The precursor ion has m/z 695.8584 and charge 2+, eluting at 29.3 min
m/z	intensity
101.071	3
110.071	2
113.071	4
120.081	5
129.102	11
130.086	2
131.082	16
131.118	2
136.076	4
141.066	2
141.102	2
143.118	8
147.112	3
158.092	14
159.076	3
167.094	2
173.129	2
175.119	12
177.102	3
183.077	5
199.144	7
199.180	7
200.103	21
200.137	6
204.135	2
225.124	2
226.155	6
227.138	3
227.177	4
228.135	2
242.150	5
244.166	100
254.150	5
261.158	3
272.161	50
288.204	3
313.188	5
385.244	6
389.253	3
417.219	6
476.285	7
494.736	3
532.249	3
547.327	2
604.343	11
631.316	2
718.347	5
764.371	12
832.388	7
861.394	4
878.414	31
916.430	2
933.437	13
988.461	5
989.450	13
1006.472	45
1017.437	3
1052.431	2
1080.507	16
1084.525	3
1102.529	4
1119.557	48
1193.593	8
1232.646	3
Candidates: {"[+57.0215]-TLIQNC[+57.0215]GASTIR": 0.80}
What each peak is: 101.07 (immonium Q); 131.08 (a1); 158.09 (y1-NH3); 159.08 (b1); 175.12 (y1); 199.18 (int. LI-CO); 227.18 (int. LI); 242.15 (int. IQ); 244.17 (a2); 254.15 (b2-H2O); 272.16 (b2); 288.20 (y2); 385.24 (b3); 389.25 (y3); 476.29 (y4); 494.74 (y9-H2O²⁺); 547.33 (y5); 604.34 (y6); 764.37 (y7); 861.39 (y8-NH3); 878.41 (y8); 988.46 (y9-H2O); 989.45 (y9-NH3); 1006.47 (y9); 1102.53 (y10-NH3); 1119.56 (y10); 1232.65 (y11)

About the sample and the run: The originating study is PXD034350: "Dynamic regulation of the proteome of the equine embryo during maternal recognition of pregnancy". Sample source (organism): Equus caballus. The sample: material: embryo (conceptus). The protease here was trypsin. Acquisition details: instrument Q Exactive HF, fragmentation HCD.